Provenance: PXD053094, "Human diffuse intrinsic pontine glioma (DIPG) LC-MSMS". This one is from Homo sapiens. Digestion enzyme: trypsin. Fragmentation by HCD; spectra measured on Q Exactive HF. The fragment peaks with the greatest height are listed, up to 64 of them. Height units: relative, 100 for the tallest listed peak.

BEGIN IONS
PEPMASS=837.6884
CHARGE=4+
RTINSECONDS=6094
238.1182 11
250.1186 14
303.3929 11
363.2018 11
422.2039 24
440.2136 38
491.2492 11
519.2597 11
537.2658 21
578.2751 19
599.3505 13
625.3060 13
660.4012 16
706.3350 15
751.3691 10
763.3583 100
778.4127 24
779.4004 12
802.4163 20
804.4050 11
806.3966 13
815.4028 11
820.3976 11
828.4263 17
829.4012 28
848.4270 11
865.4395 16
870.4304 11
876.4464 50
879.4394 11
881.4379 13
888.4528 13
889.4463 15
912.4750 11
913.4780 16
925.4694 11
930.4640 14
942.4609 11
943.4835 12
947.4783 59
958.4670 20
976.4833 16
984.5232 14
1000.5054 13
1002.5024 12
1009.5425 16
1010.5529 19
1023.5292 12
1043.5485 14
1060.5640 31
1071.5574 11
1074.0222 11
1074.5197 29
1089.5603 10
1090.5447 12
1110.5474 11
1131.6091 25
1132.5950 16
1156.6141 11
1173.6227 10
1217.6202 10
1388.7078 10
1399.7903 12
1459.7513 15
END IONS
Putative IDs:
1. PSPSAPPPASSLQSPLNFLAEQALALGQSSQEK (0.99)
Monoisotopic mass: 3346.7045 Da
Matched intensity: 53%
Bonds covered: 17 of 32
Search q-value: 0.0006
Observed mass: 3346.724 Da
Order not shown by the fragments: P1-A5, P7-A9, S14-L19, E21-Q22, S30-K33
Fragment assignments: 363.2018 internal-APPP | 422.2039 b5-H2O | 440.2136 b5 | 491.2492 y4 | 519.2597 b6-H2O | 537.2658 b6 | 578.2751 y5 | 706.3350 y6 | 763.3583 y7 | 778.4127 y15-NH3(2+) | 802.4163 b9 | 876.4464 y8 | 889.4463 b10 | 930.4640 y9-NH3 | 947.4783 y9 | 958.4670 b11-H2O | 976.4833 b11 | 1043.5485 y10-NH3 | 1060.5640 y10 | 1071.5574 b12-H2O | 1089.5603 b12 | 1131.6091 y11 | 1217.6202 b13 | 1388.7078 y13 | 1459.7513 y14